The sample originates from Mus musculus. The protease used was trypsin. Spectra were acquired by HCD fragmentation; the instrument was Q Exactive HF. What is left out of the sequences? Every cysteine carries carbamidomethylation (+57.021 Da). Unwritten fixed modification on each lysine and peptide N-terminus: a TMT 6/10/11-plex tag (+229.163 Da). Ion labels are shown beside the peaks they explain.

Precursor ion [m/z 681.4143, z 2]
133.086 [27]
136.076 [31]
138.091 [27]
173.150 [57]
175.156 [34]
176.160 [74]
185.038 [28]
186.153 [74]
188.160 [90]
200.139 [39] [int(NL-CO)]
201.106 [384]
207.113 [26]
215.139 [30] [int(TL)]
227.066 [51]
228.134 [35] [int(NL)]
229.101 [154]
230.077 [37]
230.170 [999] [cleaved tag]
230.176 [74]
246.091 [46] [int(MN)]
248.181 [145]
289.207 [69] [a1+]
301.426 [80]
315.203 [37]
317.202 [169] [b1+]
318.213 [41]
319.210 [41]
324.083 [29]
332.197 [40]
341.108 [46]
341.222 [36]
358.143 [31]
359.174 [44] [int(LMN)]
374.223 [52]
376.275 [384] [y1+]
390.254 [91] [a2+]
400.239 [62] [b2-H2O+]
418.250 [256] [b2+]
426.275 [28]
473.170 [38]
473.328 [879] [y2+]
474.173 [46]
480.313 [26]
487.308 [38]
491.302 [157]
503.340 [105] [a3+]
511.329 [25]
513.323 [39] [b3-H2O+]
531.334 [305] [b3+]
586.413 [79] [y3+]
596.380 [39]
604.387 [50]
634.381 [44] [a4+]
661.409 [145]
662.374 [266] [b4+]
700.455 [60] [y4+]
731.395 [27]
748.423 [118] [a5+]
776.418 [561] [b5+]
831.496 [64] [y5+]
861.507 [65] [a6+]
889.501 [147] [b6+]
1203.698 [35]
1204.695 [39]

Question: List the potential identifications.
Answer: {"STLMNLPK": 0.99}